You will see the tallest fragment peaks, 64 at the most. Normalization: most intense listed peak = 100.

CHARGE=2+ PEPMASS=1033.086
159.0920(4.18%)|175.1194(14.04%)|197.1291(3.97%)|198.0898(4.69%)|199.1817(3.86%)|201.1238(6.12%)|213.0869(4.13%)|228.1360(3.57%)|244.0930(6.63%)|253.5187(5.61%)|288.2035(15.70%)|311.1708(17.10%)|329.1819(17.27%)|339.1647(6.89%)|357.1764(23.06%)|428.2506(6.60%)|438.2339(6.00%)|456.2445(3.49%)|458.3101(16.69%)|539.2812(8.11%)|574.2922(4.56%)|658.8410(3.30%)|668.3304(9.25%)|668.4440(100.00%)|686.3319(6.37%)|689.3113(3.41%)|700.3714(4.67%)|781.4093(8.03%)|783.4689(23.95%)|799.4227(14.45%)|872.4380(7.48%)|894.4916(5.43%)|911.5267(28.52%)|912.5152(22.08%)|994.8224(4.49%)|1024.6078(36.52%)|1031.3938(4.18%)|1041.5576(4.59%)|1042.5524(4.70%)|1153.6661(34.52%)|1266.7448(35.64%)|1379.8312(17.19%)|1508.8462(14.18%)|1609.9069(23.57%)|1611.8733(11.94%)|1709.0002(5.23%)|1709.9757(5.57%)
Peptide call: EGGIVTELLELQDPIGILR [99%]
Modifications: none
Elemental formula: C92H157N23O30
Protein match: Eukaryotic translation initiation factor 2A (NEMVEDRAFT_v1g241906, A7S039)
Position in protein: 32-50
Taxon: Nematostella vectensis
Neutral mass: 2064.157 Da
Assigned peaks:
y6 668.4440
y9 1024.6078
y11 1266.7448
y10 1153.6661
y8 911.5267
y7 783.4689
y14 1609.9069
b4 357.1764
b9 912.5152
a4 329.1819
y12 1379.8312
y4 458.3101
y2 288.2035
b8 799.4227
y13 1508.8462
y1 175.1194
b7-H2O 668.3304
b6-H2O 539.2812
b8-H2O 781.4093
b4-H2O 339.1647
b3 244.0930
a5 428.2506
b7 686.3319
internal VT 201.1238
b5-H2O 438.2339
b9-H2O 894.4916
y15 1709.0002
b10 iso1 1042.5524
b10 1041.5576
internal DP 213.0869
internal GGI 228.1360
b5 456.2445

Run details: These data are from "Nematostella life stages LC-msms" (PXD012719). Species of origin: Nematostella vectensis. The digest was prepared with trypsin. The peptide ions were fragmented by HCD; the mass spectrometer was Q Exactive.